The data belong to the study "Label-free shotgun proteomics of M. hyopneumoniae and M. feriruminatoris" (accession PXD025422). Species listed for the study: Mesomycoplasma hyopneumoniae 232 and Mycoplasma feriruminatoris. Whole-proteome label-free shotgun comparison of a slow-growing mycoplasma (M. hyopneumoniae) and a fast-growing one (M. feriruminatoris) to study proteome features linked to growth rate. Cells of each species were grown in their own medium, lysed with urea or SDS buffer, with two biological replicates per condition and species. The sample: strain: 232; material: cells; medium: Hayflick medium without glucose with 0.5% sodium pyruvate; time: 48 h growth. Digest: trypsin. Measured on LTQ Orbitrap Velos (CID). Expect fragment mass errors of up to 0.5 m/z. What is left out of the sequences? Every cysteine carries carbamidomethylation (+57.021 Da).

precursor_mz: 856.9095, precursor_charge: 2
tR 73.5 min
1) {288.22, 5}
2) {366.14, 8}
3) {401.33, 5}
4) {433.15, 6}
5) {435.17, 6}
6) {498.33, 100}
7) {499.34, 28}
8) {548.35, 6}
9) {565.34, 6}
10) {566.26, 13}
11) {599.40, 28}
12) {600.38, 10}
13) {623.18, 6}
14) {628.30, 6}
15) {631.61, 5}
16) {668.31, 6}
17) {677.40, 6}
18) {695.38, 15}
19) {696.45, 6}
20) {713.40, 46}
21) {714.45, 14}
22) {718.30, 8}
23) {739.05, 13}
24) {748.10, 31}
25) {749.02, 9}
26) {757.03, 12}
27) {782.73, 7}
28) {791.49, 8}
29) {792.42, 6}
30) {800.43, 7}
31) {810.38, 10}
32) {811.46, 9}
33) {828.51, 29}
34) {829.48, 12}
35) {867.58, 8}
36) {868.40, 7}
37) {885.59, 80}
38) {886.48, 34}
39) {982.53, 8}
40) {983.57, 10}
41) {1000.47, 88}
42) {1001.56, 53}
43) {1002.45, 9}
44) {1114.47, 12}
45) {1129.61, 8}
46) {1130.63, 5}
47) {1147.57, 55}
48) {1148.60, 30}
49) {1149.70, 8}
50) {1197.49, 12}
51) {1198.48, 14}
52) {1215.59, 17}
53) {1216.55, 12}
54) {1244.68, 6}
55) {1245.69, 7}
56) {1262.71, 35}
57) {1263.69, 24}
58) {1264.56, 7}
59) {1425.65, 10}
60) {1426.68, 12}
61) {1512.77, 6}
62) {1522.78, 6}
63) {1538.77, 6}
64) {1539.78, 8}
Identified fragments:
y3: 401.33
y4: 498.33
y5: 599.40
y7: 828.51
y8: 885.59
y10: 1147.57
y11: 1262.71
y13: 1512.77
y13++: 757.03
b5: 566.26
b10: 1114.47
b11: 1215.59
b14: 1538.77
y9-NH3: 983.57
y10-H2O: 1129.61
y10-H2O++: 565.34
y11-H2O: 1244.68
y11-NH3: 1245.69
y13-H2O++: 748.10
y14-H2O++: 791.49
b4-H2O: 433.15
b5-H2O: 548.35
b6-H2O: 695.38
b7-H2O: 810.38
b11-H2O: 1197.49
b11-NH3: 1198.48
b6 or y6: 713.40
y9 or b9: 1000.47
y12 or b13: 1425.65
y4 13C: 499.34
y5 13C: 600.38
y7 13C: 829.48
y8 13C: 886.48
y10 13C: 1148.60
b11 13C: 1216.55
y11 13C: 1263.69
b14 13C: 1539.78
Ranked matches:
#1 LSSYDFDGDNTPIIR, 0.99
Modified residues: none
Molecular formula: C75H113N19O27
Theoretical neutral mass: 1711.8053 Da
Precursor error: -0.5 ppm
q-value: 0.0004
Protein's organism: Mesomycoplasma hyopneumoniae
Precursor neutral mass: 1711.804 Da
Specificity: one end was not made by the enzyme
Order not shown by the fragments: L1-S2, S3-Y4, F6-D7, D9-N10